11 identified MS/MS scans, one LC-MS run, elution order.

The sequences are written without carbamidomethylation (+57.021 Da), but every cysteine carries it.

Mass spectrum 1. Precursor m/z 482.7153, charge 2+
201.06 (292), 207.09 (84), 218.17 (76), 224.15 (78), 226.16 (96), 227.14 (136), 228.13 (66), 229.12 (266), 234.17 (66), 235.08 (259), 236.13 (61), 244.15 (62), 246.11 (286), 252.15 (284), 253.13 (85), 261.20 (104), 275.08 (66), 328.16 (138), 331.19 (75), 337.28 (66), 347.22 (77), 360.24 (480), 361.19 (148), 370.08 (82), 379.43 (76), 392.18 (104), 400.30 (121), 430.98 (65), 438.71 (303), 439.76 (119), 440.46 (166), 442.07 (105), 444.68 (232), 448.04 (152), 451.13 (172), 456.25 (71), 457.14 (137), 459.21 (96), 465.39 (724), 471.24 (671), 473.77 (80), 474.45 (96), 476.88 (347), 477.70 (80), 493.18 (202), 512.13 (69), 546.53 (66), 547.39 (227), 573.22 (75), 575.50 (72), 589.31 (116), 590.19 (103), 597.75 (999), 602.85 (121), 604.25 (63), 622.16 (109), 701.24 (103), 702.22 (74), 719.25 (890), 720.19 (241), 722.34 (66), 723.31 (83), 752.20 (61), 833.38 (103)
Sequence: MNPETMNK
Confidence: near certain, 99%
Other contenders: -
Ion assignments:
m/z 261.20: y2
m/z 392.18: y3
m/z 493.18: y4
m/z 622.16: y5
m/z 719.25: y6
m/z 360.24: y6++
m/z 833.38: y7
m/z 246.11: b2
m/z 573.22: b5
m/z 244.15: y2-NH3
m/z 604.25: y5-H2O
m/z 701.24: y6-H2O
m/z 229.12: b2-NH3
m/z 218.17: a2
m/z 473.77: parent-H2O++
m/z 720.19: y6 isotope

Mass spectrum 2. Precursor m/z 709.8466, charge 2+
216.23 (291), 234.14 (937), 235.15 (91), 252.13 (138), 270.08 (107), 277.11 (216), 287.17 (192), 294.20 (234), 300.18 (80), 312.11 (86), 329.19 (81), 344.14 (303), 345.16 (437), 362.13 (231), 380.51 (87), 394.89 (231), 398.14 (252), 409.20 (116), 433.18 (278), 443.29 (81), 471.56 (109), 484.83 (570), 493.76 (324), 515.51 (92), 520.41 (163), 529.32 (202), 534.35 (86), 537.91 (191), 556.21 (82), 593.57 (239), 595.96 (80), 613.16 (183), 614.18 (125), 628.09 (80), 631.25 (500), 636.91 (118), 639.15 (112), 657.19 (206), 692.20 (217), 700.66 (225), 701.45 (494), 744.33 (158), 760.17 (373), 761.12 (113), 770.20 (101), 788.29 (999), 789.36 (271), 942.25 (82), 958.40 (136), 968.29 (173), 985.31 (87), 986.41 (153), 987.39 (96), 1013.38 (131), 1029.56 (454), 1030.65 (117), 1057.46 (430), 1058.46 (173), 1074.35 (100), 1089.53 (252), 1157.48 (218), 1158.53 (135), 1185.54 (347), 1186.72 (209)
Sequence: HRDFTMPTAQSK
Confidence: near certain, 99%
Other contenders: -
Ion assignments:
m/z 234.14: y2
m/z 362.13: y3
m/z 433.18: y4
m/z 534.35: y5
m/z 631.25: y6
m/z 294.20: b2
m/z 409.20: b3
m/z 556.21: b4
m/z 657.19: b5
m/z 788.29: b6
m/z 986.41: b8
m/z 493.76: b8++
m/z 1057.46: b9
m/z 1185.54: b10
m/z 636.91: b11++
m/z 344.14: y3-H2O
m/z 345.16: y3-NH3
m/z 744.33: y7-H2O
m/z 277.11: b2-NH3
m/z 958.40: a8
m/z 1157.48: a10
m/z 700.66: parent-H2O++
m/z 789.36: b6 isotope
m/z 987.39: b8 isotope
m/z 1058.46: b9 isotope
m/z 1186.72: b10 isotope

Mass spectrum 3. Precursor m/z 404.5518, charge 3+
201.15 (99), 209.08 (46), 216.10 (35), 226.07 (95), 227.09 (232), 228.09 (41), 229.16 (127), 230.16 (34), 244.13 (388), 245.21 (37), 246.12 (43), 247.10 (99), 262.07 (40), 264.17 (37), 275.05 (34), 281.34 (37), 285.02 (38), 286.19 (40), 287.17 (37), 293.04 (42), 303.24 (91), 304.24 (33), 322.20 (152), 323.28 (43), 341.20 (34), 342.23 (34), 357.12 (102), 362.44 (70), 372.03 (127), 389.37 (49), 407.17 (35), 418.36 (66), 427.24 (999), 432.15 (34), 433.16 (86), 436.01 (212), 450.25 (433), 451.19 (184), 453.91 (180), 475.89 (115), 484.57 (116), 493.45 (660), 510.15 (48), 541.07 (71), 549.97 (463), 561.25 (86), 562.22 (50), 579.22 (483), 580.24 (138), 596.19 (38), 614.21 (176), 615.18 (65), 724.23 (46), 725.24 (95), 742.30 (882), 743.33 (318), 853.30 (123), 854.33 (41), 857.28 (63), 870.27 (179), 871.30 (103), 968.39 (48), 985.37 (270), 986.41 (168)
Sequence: IIDQYEFRK
Confidence: near certain, 99%
Other contenders: -
Ion assignments:
m/z 303.24: y2
m/z 450.25: y3
m/z 579.22: y4
m/z 742.30: y5
m/z 372.03: y5++
m/z 870.27: y6
m/z 436.01: y6++
m/z 985.37: y7
m/z 493.45: y7++
m/z 549.97: y8++
m/z 227.09: b2
m/z 342.23: b3
m/z 286.19: y2-NH3
m/z 432.15: y3-H2O
m/z 433.16: y3-NH3
m/z 561.25: y4-H2O
m/z 725.24: y5-NH3
m/z 853.30: y6-NH3
m/z 968.39: y7-NH3
m/z 209.08: b2-H2O
m/z 580.24: y4 isotope
m/z 743.33: y5 isotope
m/z 854.33: y6-NH3 isotope
m/z 871.30: y6 isotope
m/z 986.41: y7 isotope

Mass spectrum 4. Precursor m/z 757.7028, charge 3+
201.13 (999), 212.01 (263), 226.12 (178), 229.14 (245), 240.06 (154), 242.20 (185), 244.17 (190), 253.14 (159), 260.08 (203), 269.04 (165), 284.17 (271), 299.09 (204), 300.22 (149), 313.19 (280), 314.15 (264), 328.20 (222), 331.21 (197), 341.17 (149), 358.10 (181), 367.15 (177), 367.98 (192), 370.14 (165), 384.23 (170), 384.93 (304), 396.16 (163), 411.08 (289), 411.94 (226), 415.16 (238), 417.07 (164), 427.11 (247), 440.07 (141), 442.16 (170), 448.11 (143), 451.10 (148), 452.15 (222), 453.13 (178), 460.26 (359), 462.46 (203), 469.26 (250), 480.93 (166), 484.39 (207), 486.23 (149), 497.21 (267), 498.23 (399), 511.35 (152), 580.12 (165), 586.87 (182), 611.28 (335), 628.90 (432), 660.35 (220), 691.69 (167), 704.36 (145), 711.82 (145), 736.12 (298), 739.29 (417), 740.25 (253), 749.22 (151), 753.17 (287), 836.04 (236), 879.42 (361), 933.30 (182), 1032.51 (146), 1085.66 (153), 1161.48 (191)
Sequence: DLEGVSGPNLQEVGGKYDEHK
Confidence: near certain, 99%
Other contenders: -
Ion assignments:
m/z 284.17: y2
m/z 933.30: y8
m/z 1032.51: y9
m/z 1161.48: y10
m/z 836.04: y15++
m/z 879.42: y16++
m/z 586.87: y16+++
m/z 229.14: b2
m/z 358.10: b3
m/z 415.16: b4
m/z 396.16: y3-NH3
m/z 611.28: b12-H2O++
m/z 201.13: a2

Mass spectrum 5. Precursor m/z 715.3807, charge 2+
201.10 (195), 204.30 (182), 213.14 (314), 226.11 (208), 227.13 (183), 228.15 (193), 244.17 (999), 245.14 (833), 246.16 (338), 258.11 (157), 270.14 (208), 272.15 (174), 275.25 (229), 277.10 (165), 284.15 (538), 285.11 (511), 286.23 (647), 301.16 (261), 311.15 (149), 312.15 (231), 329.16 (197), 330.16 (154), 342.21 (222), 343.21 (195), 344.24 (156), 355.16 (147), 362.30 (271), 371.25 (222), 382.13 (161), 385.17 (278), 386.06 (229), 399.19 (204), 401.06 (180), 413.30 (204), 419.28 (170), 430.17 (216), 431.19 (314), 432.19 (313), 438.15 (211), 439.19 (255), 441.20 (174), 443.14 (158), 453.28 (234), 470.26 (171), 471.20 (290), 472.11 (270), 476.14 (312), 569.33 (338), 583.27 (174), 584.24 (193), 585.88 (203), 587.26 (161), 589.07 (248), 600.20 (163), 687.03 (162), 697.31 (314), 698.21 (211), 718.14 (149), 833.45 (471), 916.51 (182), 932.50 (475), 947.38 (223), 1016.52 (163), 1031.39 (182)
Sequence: IVGEVVDELGGSAGK
Confidence: near certain, 99%
Other contenders: -
Ion assignments:
m/z 204.30: y2
m/z 275.25: y3
m/z 362.30: y4
m/z 419.28: y5
m/z 476.14: y6
m/z 833.45: y9
m/z 932.50: y10
m/z 213.14: b2
m/z 270.14: b3
m/z 399.19: b4
m/z 371.25: a4
m/z 470.26: a5

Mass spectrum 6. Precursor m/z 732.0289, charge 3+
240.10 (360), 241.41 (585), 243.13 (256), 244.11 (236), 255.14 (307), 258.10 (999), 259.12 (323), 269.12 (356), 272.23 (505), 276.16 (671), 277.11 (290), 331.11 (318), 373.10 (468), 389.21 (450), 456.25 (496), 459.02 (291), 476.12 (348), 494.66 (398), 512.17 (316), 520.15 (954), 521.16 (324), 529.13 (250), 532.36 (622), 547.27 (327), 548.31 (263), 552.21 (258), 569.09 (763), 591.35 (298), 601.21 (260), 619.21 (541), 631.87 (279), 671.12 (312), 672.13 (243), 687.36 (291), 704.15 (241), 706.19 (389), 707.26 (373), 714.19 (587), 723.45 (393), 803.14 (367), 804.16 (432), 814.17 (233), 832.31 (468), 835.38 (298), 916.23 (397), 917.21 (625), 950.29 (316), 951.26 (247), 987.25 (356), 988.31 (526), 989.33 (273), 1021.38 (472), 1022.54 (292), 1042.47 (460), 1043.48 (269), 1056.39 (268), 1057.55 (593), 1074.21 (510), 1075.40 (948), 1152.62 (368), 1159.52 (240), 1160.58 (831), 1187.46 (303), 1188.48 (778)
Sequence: KVTDATDTPIMADESVFTPR
Confidence: near certain, 99%
Other contenders: -
Ion assignments:
m/z 373.10: y3
m/z 520.15: y4
m/z 619.21: y5
m/z 706.19: y6
m/z 835.38: y7
m/z 950.29: y8
m/z 1021.38: y9
m/z 258.10: b5++
m/z 832.31: b8
m/z 1042.47: b10
m/z 601.21: y5-H2O
m/z 521.16: y4 isotope
m/z 1022.54: y9 isotope
m/z 1043.48: b10 isotope

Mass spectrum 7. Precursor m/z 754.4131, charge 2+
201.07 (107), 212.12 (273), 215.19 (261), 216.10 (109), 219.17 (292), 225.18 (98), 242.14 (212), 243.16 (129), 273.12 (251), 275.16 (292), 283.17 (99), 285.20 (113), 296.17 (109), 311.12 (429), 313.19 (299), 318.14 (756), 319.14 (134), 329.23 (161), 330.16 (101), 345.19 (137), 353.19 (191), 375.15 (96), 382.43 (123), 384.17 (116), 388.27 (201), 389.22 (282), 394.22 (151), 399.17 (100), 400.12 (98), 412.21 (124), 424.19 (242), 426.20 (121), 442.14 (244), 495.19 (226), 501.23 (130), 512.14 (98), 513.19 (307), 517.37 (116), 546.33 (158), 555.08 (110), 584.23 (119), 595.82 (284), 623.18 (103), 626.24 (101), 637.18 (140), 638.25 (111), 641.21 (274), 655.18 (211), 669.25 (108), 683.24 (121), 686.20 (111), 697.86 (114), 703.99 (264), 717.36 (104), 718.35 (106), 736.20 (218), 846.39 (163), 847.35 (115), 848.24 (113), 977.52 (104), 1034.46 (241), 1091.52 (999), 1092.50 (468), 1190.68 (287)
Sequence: IGFVGGMESELIKK
Confidence: near certain, 99%
Other contenders: -
Ion assignments:
m/z 275.16: y2
m/z 388.27: y3
m/z 501.23: y4
m/z 717.36: y6
m/z 846.39: y7
m/z 977.52: y8
m/z 1034.46: y9
m/z 1091.52: y10
m/z 546.33: y10++
m/z 1190.68: y11
m/z 595.82: y11++
m/z 697.86: y13++
m/z 318.14: b3
m/z 399.17: b4-H2O
m/z 513.19: b6-H2O
m/z 389.22: a4
m/z 1092.50: y10 isotope

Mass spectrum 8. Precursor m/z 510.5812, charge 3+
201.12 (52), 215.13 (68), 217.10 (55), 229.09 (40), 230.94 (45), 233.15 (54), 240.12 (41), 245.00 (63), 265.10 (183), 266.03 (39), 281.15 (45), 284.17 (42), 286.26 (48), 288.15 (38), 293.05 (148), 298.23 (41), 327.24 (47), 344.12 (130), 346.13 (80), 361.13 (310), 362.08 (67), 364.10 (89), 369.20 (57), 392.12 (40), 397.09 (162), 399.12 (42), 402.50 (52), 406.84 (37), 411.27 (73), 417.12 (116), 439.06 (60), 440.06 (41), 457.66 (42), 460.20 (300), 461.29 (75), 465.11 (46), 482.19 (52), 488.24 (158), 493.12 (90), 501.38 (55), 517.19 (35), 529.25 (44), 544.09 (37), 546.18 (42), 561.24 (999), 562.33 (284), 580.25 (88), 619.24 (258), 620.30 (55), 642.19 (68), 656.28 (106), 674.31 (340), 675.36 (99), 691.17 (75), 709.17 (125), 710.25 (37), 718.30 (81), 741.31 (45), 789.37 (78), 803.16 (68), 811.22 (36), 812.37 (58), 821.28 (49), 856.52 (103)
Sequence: YEATDEFLTVWR
Confidence: near certain, 99%
Other contenders: -
Ion assignments:
m/z 361.13: y2
m/z 460.20: y3
m/z 561.24: y4
m/z 674.31: y5
m/z 411.27: y6++
m/z 619.24: y10++
m/z 293.05: b2
m/z 364.10: b3
m/z 465.11: b4
m/z 580.25: b5
m/z 709.17: b6
m/z 344.12: y2-NH3
m/z 656.28: y5-H2O
m/z 691.17: b6-H2O
m/z 265.10: a2
m/z 346.13: b6-H2O++ or b3-H2O
m/z 362.08: y2 isotope
m/z 461.29: y3 isotope
m/z 562.33: y4 isotope
m/z 675.36: y5 isotope
m/z 710.25: b6 isotope

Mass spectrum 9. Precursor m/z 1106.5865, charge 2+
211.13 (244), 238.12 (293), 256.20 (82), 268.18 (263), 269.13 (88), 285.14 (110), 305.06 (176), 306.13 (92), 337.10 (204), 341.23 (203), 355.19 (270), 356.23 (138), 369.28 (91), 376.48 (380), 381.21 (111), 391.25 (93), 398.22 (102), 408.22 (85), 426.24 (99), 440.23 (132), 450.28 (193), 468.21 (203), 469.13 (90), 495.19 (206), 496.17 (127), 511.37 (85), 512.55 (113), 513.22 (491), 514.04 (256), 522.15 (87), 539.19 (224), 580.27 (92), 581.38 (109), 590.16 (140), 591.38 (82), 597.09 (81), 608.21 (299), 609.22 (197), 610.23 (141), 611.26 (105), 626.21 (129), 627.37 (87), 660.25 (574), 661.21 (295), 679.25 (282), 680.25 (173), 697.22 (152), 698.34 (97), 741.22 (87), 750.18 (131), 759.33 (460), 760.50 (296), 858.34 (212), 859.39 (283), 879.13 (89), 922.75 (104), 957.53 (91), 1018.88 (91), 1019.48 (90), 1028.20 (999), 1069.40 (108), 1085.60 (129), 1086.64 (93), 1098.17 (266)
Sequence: GTPIGSLAAETEQVVVFHAGTK
Confidence: near certain, 99%
Other contenders: -
Ion assignments:
m/z 305.06: y3
m/z 660.25: y6
m/z 759.33: y7
m/z 858.34: y8
m/z 957.53: y9
m/z 1085.60: y10
m/z 369.28: b4
m/z 426.24: b5
m/z 626.21: b7
m/z 697.22: b8
m/z 238.12: b3-H2O
m/z 408.22: b5-H2O
m/z 608.21: b7-H2O
m/z 679.25: b8-H2O
m/z 341.23: a4
m/z 398.22: a5
m/z 495.19: b6-H2O or y5-H2O
m/z 513.22: y5 or b6
m/z 661.21: y6 isotope
m/z 1086.64: y10 isotope

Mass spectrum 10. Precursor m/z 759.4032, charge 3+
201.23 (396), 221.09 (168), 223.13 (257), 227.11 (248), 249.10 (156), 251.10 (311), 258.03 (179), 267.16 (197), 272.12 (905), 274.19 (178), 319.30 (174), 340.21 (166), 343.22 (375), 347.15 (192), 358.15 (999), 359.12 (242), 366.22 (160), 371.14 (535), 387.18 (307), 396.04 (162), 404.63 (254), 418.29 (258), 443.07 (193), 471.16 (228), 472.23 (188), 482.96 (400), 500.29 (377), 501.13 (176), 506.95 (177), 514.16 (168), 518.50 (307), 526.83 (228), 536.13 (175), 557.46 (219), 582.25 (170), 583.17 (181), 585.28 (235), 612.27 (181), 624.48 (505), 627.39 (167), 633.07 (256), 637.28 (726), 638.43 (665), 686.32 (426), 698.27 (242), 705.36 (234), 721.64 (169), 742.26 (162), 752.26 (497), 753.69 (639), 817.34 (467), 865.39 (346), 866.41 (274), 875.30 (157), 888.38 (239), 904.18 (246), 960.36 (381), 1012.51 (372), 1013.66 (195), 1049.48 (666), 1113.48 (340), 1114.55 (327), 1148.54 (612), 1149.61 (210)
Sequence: YGHINLHEAQTFLDHLIVR
Confidence: near certain, 99%
Other contenders: -
Ion assignments:
m/z 274.19: y2
m/z 387.18: y3
m/z 500.29: y4
m/z 637.28: y5
m/z 319.30: y5++
m/z 752.26: y6
m/z 865.39: y7
m/z 1012.51: y8
m/z 506.95: y8++
m/z 1113.48: y9
m/z 557.46: y9++
m/z 721.64: y12++
m/z 960.36: y16++
m/z 686.32: y17+++
m/z 221.09: b2
m/z 358.15: b3
m/z 471.16: b4
m/z 585.28: b5
m/z 698.27: b6
m/z 418.29: b7++
m/z 482.96: b8++
m/z 518.50: b9++
m/z 582.25: b10++
m/z 612.27: y10-H2O++
m/z 817.34: b7-H2O
m/z 359.12: b3 isotope
m/z 1013.66: y8 isotope

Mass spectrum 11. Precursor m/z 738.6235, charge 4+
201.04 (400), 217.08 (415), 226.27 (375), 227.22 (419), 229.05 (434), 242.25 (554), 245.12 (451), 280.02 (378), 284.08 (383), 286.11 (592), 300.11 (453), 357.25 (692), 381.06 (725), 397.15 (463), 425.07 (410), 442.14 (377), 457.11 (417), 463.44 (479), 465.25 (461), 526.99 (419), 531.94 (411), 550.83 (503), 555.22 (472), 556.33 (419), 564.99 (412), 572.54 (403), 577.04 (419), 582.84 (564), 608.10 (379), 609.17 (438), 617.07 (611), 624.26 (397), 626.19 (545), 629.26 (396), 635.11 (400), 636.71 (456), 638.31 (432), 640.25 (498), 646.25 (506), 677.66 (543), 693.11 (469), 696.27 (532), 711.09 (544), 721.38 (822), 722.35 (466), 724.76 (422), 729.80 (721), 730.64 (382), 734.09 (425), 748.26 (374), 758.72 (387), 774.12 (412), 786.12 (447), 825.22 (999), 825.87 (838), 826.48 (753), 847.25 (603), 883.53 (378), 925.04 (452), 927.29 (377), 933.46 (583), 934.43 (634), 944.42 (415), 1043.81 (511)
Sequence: DAVVGLWDMVTDPGGTVEAITGAMAHPIK
Confidence: very likely, 90%
Other contenders: -
Ion assignments:
m/z 357.25: y3
m/z 696.27: y6
m/z 825.87: y17++
m/z 933.46: y19++
m/z 286.11: b3
m/z 442.14: b5
m/z 555.22: b6
m/z 748.26: y15++ or b15-H2O++
m/z 734.09: parent-H2O++++

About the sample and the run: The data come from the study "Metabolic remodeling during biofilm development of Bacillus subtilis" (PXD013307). Source species: Bacillus subtilis subsp. subtilis NCIB 3610 = ATCC 6051 = DSM 10. Sample conditions: strain: NCIB 3610; material: pellicle biofilm cells; time: 28 h. Protease: trypsin. Fragmentation method: HCD. Fragment m/z values are accurate only to about 0.5.